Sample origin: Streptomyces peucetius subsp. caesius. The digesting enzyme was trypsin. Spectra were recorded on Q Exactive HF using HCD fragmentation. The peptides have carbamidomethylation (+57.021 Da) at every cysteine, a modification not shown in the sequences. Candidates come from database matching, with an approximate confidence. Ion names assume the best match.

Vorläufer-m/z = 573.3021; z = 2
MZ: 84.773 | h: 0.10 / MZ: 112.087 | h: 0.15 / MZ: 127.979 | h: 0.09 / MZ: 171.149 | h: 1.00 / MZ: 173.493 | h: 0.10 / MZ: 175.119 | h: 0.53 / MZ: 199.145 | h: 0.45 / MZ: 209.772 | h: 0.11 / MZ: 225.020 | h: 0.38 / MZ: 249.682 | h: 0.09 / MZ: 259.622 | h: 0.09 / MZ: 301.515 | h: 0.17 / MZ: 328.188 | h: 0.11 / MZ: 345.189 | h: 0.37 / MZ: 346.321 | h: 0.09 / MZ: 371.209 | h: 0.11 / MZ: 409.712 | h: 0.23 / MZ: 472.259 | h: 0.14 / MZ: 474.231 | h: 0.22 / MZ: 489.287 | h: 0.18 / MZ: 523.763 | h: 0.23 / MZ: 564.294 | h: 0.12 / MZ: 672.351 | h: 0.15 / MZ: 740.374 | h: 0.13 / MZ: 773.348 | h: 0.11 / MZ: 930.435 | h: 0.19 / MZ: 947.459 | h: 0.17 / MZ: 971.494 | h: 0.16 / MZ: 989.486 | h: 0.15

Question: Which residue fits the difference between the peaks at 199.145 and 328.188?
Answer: Observed difference: 129.043. Matching residue: glutamate (E). Residue mass: 129.043.

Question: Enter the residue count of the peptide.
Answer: Number of residues: 10.

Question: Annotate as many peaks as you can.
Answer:
112.09 → imm R-17
171.15 → a2
175.12 → y1
199.15 → b2
328.19 → b3
345.19 → y6^2
371.21 → y3-17
409.71 → y7^2
472.26 → y4-17
474.23 → y8^2
489.29 → y4
523.76 → y9^2
564.29 → p-18^2
672.35 → y6-17
930.44 → y8-17
947.46 → y8
971.49 → b9

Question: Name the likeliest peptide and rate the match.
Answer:
1) VVEEAETGRR | 0.99

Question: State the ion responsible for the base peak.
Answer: Peak m/z 171.149 -> a2: the first 2 residues (VV), charge 1+, minus CO.